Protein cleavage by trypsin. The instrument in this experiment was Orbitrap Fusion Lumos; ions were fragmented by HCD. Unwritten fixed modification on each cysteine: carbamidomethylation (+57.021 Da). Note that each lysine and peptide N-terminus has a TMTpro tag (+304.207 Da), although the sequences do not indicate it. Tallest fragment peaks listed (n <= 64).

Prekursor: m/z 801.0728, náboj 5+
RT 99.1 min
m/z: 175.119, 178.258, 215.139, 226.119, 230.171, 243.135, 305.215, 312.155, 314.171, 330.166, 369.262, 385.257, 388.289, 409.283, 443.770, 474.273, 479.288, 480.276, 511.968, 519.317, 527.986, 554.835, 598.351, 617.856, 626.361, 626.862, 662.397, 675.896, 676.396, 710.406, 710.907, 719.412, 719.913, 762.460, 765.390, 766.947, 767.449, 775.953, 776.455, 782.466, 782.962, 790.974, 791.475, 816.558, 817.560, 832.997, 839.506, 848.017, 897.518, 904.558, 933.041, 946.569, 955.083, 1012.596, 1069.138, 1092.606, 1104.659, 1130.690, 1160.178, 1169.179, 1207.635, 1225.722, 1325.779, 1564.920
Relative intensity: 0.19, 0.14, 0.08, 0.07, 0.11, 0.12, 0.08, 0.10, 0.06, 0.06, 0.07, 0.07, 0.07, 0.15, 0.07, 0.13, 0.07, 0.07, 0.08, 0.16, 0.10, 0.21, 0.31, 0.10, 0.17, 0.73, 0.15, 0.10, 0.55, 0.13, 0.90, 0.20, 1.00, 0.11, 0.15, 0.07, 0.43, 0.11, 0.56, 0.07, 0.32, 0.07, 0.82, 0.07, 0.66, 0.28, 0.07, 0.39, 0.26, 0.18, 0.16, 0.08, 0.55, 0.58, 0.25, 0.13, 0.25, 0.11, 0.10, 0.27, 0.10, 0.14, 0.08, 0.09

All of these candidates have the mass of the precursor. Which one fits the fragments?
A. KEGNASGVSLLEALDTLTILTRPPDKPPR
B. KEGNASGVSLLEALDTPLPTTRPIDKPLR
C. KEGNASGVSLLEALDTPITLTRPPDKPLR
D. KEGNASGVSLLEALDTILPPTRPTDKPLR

Answer: D
Totals of matched b and y ions: 21 for A, 23 for B, 23 for C and 27 for D.

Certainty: very high, 99%
Fragment matches: 175.119 = y1 | 385.257 = y3 | 817.560 = y4 | 409.283 = y4++ | 1130.690 = y7 | 791.475 = y11++ | 527.986 = y11+++ | 848.017 = y12++ | 904.558 = y13++ | 955.083 = y14++ | 1012.596 = y15++ | 1069.138 = y16++ | 1104.659 = y17++ | 1169.179 = y18++ | 1225.722 = y19++ | 1325.779 = y21++ | 369.262 = b1++ | 519.317 = b4++ | 554.835 = b5++ | 598.351 = b6++ | 626.862 = b7++ | 676.396 = b8++ | 719.913 = b9++ | 776.455 = b10++ | 832.997 = b11++ | 897.518 = b12++ | 933.041 = b13++ | 1564.920 = y11-NH3 | 782.466 = y11-H2O++ | 782.962 = y11-NH3++ | 839.506 = y12-NH3++ | 946.569 = y14-NH3++ | 1160.178 = y18-H2O++ | 617.856 = b7-H2O++ | 710.907 = b9-H2O++ | 767.449 = b10-H2O++ | 215.139 = internal TI | 243.135 = internal LE | 312.155 = internal LDT-H2O | 314.171 = internal LEA | 330.166 = internal LDT | 305.215 = intact tag